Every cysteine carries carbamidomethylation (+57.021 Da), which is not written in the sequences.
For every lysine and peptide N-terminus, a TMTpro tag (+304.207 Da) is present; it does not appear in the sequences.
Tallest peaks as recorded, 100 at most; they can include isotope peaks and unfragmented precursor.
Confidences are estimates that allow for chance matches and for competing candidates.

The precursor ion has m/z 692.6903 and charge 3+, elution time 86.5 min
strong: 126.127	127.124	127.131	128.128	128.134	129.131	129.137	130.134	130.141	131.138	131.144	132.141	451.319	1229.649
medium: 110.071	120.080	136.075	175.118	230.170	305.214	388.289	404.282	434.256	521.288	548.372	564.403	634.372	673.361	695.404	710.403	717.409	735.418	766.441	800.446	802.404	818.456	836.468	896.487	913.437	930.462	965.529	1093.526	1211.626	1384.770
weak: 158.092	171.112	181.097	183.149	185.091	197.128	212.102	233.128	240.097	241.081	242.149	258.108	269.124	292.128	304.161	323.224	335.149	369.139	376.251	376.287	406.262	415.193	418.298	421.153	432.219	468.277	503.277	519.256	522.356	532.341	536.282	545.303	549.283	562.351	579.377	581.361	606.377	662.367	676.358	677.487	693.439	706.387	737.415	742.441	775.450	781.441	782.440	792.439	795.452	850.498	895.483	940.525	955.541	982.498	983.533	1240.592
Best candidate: ESLTTFYQEQIQER, confident
Modifications: only the fixed ones | Calculated monoisotopic mass: 2075.0496 Da | Explained intensity: 64% | Cleavages seen: 13 of 13 | From protein: Kinesin-like protein KIF20A (Kif20a, P97329) | Location: 630-643 | Species: Mus musculus | Order not shown by the fragments: none
Labelled peaks: 175.118: y1, 304.161: y2, 432.219: y3, 545.303: y4, 673.361: y5, 802.404: y6, 930.462: y7, 1093.526: y8, 1240.592: y9, 434.256: b1, 521.288: b2, 634.372: b3, 735.418: b4, 836.468: b5, 983.533: b6, 158.092: y1-NH3, 415.193: y3-NH3, 913.437: y7-NH3, 503.277: b2-H2O, 717.409: b4-H2O, 818.456: b5-H2O, 965.529: b6-H2O, 406.262: a1, 606.377: a3, 955.541: a6, 120.080: immonium F, 136.075: immonium Y, 305.214: whole tag, 126.127: reporter ion, 127.124: reporter ion, 127.131: reporter ion, 128.128: reporter ion, 128.134: reporter ion, 129.131: reporter ion, 129.137: reporter ion, 130.134: reporter ion, 130.141: reporter ion, 131.138: reporter ion, 131.144: reporter ion, 132.141: reporter ion
Likely co-fragmented peptide: VFEGIPTYR [z=2] - 536.282: y4, 706.387: y6, 737.415: b4, 850.498: b5, 982.498: y8

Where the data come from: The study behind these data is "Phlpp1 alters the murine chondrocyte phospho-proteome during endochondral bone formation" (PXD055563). Sample species: Mus musculus. Recorded for this sample: material: chondrocytes; extract: total protein (unenriched); fraction: 10. Protein cleavage by trypsin. Acquisition was done on Orbitrap Fusion Lumos.